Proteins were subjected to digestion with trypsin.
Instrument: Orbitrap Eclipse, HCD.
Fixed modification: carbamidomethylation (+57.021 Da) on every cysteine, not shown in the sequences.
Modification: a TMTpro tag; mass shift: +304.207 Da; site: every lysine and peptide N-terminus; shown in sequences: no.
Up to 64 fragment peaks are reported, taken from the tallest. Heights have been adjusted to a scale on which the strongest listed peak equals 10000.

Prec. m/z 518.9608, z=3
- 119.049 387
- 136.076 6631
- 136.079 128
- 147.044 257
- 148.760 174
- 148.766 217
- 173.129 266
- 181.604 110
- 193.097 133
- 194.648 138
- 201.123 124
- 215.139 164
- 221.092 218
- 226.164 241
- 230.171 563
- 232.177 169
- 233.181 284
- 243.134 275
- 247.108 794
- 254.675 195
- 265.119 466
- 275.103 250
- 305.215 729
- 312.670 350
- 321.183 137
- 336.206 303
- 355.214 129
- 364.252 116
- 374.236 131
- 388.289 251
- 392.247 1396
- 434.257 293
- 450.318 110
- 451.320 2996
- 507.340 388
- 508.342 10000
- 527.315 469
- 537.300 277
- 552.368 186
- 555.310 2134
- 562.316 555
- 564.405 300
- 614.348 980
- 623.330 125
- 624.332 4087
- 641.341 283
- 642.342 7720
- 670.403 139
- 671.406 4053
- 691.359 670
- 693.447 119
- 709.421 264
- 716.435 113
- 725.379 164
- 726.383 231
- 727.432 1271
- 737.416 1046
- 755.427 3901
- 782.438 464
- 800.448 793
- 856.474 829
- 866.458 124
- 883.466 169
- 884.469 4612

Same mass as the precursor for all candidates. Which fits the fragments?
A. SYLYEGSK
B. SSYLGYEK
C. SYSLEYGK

C, SYSLEYGK.

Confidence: 0.99
Fragment matches:
y2+: 508.342
b3+: 642.342
imm. Y: 136.076
b5+: 884.469
b3-H2O+: 624.332
y3+: 671.406
b4+: 755.427
y1+: 451.320
b2+: 555.310
b1+: 392.247
a4+: 727.432
b4-H2O+: 737.416
a3+: 614.348
a5+: 856.474
y4+: 800.448
intact tag: 305.215
a2+: 527.315
y4-H2O+: 782.438
y3++: 336.206
b2-H2O+: 537.300
internal LE: 243.134
internal SL-CO: 173.129
y1++: 226.164
internal YG: 221.092
y2++: 254.675
internal LE-CO: 215.139
internal YG-CO: 193.097
b5-H2O+: 866.458
internal SL: 201.123
a1+: 364.252